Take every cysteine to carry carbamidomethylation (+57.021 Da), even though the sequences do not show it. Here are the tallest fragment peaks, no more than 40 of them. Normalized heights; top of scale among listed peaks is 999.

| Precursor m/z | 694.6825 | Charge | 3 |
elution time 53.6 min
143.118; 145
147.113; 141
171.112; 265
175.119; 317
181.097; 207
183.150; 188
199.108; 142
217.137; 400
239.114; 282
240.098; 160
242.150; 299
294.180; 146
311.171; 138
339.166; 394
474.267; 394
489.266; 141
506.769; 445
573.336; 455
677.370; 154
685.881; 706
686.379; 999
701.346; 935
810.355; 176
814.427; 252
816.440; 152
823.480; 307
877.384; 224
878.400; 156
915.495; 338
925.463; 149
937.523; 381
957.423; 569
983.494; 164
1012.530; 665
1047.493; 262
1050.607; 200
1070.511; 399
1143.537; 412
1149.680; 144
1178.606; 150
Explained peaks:
701.35,y6
1012.53,y9
957.42,b9
506.77,y9(2+)
1070.51,b10
339.17,b4-H2O
814.43,y7
810.36,b8
489.27,y4
147.11,y1
Proposed peptide: GELGHQMGFLPTLPDNVEK
Certainty: fairly confident
Molecular formula: C92H144N24O29S; Theoretical neutral mass: 2081.0252 Da; Backbone bonds with an ion: 7 of 18; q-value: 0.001; Protein match: Carboxylic ester hydrolase (PSYICH_LOCUS13449, A0A9P0GKW7); Residues: 424-442; Order not fixed by the main ion series: G1-G8, P11-T12, P14-D15, N16-E18

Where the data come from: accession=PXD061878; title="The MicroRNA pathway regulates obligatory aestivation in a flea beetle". Sample source (organism): Psylliodes chrysocephalus. Experimental condition: material: whole body, adult females (pool of 4). The digesting enzyme was trypsin. Mass spectrometer: Q Exactive. Fragmentation method: HCD.